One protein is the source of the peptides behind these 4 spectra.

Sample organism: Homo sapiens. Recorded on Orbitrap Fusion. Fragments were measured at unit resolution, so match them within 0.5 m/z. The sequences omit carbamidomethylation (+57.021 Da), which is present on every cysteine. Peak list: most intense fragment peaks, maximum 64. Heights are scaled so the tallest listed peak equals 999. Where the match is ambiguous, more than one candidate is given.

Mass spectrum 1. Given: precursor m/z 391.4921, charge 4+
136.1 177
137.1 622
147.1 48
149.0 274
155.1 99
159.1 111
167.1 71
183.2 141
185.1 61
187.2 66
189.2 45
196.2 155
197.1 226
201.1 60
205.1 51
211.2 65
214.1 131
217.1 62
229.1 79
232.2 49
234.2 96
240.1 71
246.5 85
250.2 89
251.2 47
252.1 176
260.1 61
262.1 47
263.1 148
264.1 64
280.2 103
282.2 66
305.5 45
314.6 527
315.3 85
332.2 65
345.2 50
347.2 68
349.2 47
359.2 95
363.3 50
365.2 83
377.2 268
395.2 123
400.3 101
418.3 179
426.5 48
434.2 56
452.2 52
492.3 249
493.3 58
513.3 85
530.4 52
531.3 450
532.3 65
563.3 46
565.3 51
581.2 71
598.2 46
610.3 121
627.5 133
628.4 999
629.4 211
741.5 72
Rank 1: LK[Label:13C(6)15N(2)]LDSEQLPLR[Label:13C(6)15N(4)]PK[Label:13C(6)15N(2)] 0.99
Fragment annotation:
155.1 → y1 +K[Label:13C(6)15N(2)]
252.1 → y2 +P
418.3 → y3 +R[Label:13C(6)15N(4)]
531.3 → y4 +L
628.4 → y5 +P
314.6 → y5++
741.5 → y6 +L
250.2 → b2 +LK[Label:13C(6)15N(2)]
363.3 → b3 +L
565.3 → b5 +DS
137.1 → y1-H2O
234.2 → y2-H2O
400.3 → y3-H2O
513.3 → y4-H2O
610.3 → y5-H2O
232.2 → b2-H2O
345.2 → b3-H2O
532.3 → y4 isotope
629.4 → y5 isotope

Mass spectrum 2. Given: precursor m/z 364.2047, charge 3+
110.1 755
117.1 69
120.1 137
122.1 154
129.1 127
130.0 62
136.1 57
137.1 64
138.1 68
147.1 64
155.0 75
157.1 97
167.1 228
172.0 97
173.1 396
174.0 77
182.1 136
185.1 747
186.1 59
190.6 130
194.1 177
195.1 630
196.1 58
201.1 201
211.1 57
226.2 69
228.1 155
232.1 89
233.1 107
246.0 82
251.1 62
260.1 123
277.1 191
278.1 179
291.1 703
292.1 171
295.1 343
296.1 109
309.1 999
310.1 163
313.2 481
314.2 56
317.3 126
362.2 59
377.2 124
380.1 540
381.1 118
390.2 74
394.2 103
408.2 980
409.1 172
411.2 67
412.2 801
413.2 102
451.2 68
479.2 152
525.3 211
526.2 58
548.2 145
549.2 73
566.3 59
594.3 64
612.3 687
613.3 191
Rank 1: HGNVASLVQR[Label:13C(6)15N(4)] 0.99
Fragment annotation:
185.1 → y1 +R[Label:13C(6)15N(4)]
313.2 → y2 +Q
157.1 → y2++
412.2 → y3 +V
525.3 → y4 +L
612.3 → y5 +S
195.1 → b2 +HG
309.1 → b3 +N
155.0 → b3++
408.2 → b4 +V
479.2 → b5 +A
566.3 → b6 +S
295.1 → y2-H2O
394.2 → y3-H2O
594.3 → y5-H2O
291.1 → b3-H2O
548.2 → b6-H2O
167.1 → a2 or y1-H2O
110.1 → Imm-H
409.1 → b4 isotope
413.2 → y3 isotope
526.2 → y4 isotope
613.3 → y5 isotope

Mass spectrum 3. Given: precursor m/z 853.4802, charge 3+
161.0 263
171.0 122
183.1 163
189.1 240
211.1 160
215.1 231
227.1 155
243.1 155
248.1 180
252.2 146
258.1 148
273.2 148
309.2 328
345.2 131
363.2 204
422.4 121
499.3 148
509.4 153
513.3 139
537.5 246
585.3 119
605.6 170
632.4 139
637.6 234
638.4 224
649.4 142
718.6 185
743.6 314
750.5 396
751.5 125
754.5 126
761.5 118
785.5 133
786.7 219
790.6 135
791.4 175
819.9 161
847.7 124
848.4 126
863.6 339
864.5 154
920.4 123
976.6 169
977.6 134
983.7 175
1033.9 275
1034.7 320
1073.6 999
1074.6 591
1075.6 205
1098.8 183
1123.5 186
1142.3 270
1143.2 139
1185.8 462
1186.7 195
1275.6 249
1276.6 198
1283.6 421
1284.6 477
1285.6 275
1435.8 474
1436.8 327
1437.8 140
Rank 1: TSSSETEEK[Label:13C(6)15N(2)]K[Label:13C(6)15N(2)]PEK[Label:13C(6)15N(2)]PLILQSLGPK[Label:13C(6)15N(2)] 0.99
Fragment annotation:
252.2 → y2 +PK[Label:13C(6)15N(2)]
309.2 → y3 +G
422.4 → y4 +L
509.4 → y5 +S
750.5 → y7 +LQ
863.6 → y8 +I
976.6 → y9 +L
1073.6 → y10 +P
537.5 → y10++
605.6 → y11++ +K[Label:13C(6)15N(2)]
1435.8 → y13 +PE
718.6 → y13++
786.7 → y14++ +K[Label:13C(6)15N(2)]
983.7 → y17++ +EEK[Label:13C(6)15N(2)]
1098.8 → y19++ +ET
1142.3 → y20++ +S
1185.8 → y21++ +S
819.9 → y22+++ +S
189.1 → b2 +TS
363.2 → b4 +SS
1123.5 → b10
743.6 → b13++ +PEK[Label:13C(6)15N(2)]
848.4 → b15++ +PL
171.0 → b2-H2O
258.1 → b3-H2O
345.2 → b4-H2O
161.0 → a2
248.1 → a3
847.7 → precursor-H2O+++
751.5 → y7 isotope
864.5 → y8 isotope
977.6 → y9 isotope
1074.6 → y10 isotope
1436.8 → y13 isotope

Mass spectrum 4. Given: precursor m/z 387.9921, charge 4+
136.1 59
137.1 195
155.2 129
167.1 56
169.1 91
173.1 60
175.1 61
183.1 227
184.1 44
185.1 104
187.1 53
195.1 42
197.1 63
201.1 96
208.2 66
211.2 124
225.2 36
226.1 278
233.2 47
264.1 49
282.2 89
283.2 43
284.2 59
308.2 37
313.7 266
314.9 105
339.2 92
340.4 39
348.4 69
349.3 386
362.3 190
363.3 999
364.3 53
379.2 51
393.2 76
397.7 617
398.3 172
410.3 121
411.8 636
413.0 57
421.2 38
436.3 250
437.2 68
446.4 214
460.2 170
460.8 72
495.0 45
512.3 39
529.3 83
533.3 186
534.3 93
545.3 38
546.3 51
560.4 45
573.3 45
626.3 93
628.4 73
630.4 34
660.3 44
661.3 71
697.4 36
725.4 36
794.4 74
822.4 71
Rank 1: R[Label:13C(6)15N(4)]PEK[Label:13C(6)15N(2)]PVPPPPPIAK[Label:13C(6)15N(2)] 0.99
Fragment annotation:
155.2 → y1 +K[Label:13C(6)15N(2)]
226.1 → y2 +A
339.2 → y3 +I
436.3 → y4 +P
533.3 → y5 +P
630.4 → y6 +P
264.1 → b2 +R[Label:13C(6)15N(4)]P
393.2 → b3 +E
197.1 → b3++
529.3 → b4 +K[Label:13C(6)15N(2)]
626.3 → b5 +P
313.7 → b5++
725.4 → b6 +V
363.3 → b6++
822.4 → b7 +P
411.8 → b7++
460.2 → b8++ +P
137.1 → y1-H2O
512.3 → b4-NH3
437.2 → y4 isotope

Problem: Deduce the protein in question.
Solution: CD2-associated protein (CD2AP, Q9Y5K6).

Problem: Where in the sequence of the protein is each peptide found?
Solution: HGNVASLVQR (75-84), TSSSETEEKKPEKPLILQSLGPK (231-253), RPEKPVPPPPPIAK (412-425), LKLDSEQLPLRPK (445-457).

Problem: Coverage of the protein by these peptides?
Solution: Coverage: 60 of 639 residues, 9%.